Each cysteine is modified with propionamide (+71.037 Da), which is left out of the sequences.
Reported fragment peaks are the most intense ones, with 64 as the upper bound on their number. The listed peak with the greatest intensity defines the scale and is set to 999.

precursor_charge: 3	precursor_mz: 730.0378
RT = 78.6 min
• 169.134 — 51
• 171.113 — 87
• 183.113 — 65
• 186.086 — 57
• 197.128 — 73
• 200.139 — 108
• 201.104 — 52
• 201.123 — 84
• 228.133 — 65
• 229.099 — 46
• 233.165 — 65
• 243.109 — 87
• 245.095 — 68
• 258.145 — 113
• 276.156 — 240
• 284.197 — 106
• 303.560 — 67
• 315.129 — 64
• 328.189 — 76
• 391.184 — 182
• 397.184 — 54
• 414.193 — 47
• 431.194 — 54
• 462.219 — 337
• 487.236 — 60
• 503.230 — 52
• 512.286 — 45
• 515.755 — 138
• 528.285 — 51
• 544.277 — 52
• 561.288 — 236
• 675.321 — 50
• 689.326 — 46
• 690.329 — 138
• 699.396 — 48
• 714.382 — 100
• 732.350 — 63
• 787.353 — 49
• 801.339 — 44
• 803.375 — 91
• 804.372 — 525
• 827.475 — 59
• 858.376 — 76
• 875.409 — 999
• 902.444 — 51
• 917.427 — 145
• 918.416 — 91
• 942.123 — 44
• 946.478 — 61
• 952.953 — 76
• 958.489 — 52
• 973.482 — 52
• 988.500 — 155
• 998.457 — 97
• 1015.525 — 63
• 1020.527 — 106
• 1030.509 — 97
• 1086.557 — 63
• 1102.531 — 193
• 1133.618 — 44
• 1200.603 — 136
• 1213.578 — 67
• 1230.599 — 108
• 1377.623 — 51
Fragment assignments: 276.156 is y2; 391.184 is y3; 462.219 is y4; 561.288 is y5; 690.329 is y6; 804.372 is y7; 875.409 is y8; 988.500 is y9; 1102.531 is y10; 1230.599 is y12; 952.953 is y18++; 171.113 is b2; 284.197 is b3; 528.285 is b5; 714.382 is b7; 827.475 is b8; 1015.525 is b10; 1086.557 is b11; 1200.603 is b12; 258.145 is y2-H2O; 787.353 is y7-NH3; 858.376 is y8-NH3; 1213.578 is y12-NH3; 186.086 is AN internal; 200.139 is NI-CO internal; 228.133 is NI internal; 243.109 is GAN internal; 245.095 is PM(+15.99) internal; 315.129 is ANE internal; 431.194 is PM(+15.99)SV internal; 544.277 is PM(+15.99)SVL internal; 675.321 is PM(+15.99)SVLM internal
Likeliest peptide: LGIPM(+15.99)SVLMGANIANEVADEK
Probability: 0.90
Runners-up: LGIPMSVLM(+15.99)GANIANEVADEK (0.10)
The doubt is over which residue is modified.
PTMs: oxidation on M5
Chemical formula: C93H158N24O32S2
Precursor mass error: +0.0 ppm
Intensity explained: 69%
Source protein: Glycerol-3-phosphate dehydrogenase [NAD(+)], cytoplasmic (GPD1, Q5EA88)
Residues: 140-160
Organism: Bos taurus
Precursor neutral mass: 2187.092 Da

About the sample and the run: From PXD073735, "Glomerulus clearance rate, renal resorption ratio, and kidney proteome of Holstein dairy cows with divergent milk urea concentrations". Derived from Bos taurus. Sample conditions: strain: German Holstein; material: kidney cortex and medulla; medium: total mixed ration, 15% crude protein. The protein sample was treated with trypsin for digestion. Spectra from Q Exactive HF.